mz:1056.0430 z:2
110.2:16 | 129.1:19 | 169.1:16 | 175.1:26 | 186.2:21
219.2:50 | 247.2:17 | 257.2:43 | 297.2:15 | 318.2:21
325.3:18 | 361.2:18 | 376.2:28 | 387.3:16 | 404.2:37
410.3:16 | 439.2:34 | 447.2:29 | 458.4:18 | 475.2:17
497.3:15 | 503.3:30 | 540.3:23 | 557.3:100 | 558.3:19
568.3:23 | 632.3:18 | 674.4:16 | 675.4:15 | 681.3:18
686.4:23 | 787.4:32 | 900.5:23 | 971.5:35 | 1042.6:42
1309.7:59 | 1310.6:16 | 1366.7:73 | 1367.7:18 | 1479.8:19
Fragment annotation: 557.3 is y5+ | 1366.7 is y14+ | 1309.7 is y13+ | 257.2 is b3+ | 1042.6 is y10+ | 404.2 is b4+ | 971.5 is y9+ | 787.4 is y7+ | 503.3 is b5+ | 376.2 is a4+ | 175.1 is y1+ | 686.4 is y6+ | 540.3 is y5-NH3+ | 900.5 is y8+ | 186.2 is b2+ | 1479.8 is y15+ | 558.3 is y5+ iso1 | 632.3 is b6+ | 361.2 is y3+ | 1367.7 is y14+ iso1 | 475.2 is a5+ | 387.3 is b4-NH3+ | 1310.6 is y13+ iso1 | 169.1 is b2-NH3+
Assignment: GQAM(+15.99)VEIGPGLAALTEPVGER
Estimated probability: 0.99
Other contenders: nothing close
Modified residues: oxidation on M4; Elemental formula: C90H151N25O31S; Monoisotopic mass: 2110.0729 Da; Precursor mass error: -0.7 ppm; Matched intensity: 69%; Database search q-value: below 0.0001

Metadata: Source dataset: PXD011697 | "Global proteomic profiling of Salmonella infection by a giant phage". Sample details: organism: Salmonella enterica serovar Typhimurium; material: cells; medium: M9CA medium with glucose. Digestion: trypsin. Data were collected on Orbitrap Fusion Lumos. Low-resolution MS/MS; allow 0.5 m/z on fragment masses.